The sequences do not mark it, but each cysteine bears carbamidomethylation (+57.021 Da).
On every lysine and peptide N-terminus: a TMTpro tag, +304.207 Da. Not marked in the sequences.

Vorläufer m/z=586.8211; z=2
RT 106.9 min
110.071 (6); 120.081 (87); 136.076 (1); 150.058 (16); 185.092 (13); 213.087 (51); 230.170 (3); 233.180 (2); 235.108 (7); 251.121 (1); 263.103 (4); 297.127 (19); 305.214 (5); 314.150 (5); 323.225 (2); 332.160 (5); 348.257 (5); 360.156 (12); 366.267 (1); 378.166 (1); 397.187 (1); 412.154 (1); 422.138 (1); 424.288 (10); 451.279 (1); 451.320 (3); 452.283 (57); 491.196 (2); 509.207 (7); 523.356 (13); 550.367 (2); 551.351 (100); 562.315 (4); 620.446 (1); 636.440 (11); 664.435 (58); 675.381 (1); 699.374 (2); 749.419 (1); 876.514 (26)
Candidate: FVIPDFM (prob. 0.99)
Chemical formula: C51[13C]7H86N8[15N]2O13S
Calculated monoisotopic mass: 1171.6272 Da
Precursor error: +0.4 ppm
Matched intensity: 91%
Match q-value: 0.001
Source protein: Glutaminase kidney isoform, mitochondrial (Gls, P13264)
Residues the ladder does not order: none
Assignments: Imm-F = 120.081; y(1)+ = 150.058; PD-CO internal = 185.092; PD internal = 213.087; DF-CO internal = 235.108; DF internal = 263.103; y(2)+ = 297.127; intact tag = 305.214; PDF internal = 360.156; y(3)+ = 412.154; a(1)+ = 424.288; b(1)+ = 452.283; y(4)-H2O+ = 491.196; y(4)+ = 509.207; a(2)+ = 523.356; b(2)+ = 551.351; a(3)+ = 636.440; b(3)+ = 664.435; b(5)+ = 876.514

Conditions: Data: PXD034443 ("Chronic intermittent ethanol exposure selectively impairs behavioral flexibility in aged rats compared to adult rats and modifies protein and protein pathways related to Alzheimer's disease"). The sample derives from Rattus norvegicus. The sample: material: hippocampus; time: young adult (8 weeks old at start); tmt mix: ethanol gavage and water gavage rats; fraction: 12. Digestion enzyme: trypsin. MS instrument: Q Exactive HF.